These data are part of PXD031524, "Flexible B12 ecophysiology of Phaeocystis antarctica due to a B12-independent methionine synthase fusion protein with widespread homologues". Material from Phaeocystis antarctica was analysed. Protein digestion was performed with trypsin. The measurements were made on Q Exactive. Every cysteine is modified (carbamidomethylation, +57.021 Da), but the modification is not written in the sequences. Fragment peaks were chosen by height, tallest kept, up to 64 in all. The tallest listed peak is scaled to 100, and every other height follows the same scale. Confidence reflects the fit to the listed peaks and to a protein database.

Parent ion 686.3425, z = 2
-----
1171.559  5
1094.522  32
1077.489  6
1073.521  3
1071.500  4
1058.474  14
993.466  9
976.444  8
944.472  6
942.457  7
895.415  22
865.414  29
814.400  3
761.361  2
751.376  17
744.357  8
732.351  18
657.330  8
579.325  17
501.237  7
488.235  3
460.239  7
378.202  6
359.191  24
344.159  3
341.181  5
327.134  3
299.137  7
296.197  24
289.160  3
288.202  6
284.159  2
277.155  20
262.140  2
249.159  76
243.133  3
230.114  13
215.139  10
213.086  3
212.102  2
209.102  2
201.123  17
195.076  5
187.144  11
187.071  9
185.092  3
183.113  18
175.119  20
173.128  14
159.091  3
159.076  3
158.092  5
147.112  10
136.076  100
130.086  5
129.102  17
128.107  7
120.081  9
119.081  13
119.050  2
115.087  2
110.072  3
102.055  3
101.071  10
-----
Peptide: VTLYYGSQTPDK - 0.99
Mods: none | Precursor error: -1.0 ppm | Intensity explained: 43% | Cleavages seen: 8 of 11 | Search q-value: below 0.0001 | Source protein: FAD-binding FR-type domain-containing protein (PANT1444_LOCUS22166, A0A7S0I6K3) | Taxon: Phaeocystis antarctica | Neutral mass: 1370.670 Da | Residues the ladder does not order: V1-T2, G6-Q8
Ion assignments: {"y1": 147.112, "y2": 262.140, "y3": 359.191, "y4": 460.239, "y7": 732.351, "y8": 895.415, "y9": 1058.474, "y10": 1171.559, "b2": 201.123, "y1-H2O": 129.102, "y1-NH3": 130.086, "y3-H2O": 341.181, "b2-H2O": 183.113, "b3-H2O": 296.197, "a2": 173.128, "internal-TLY": 378.202, "immonium Q": 101.071, "immonium Y": 136.076}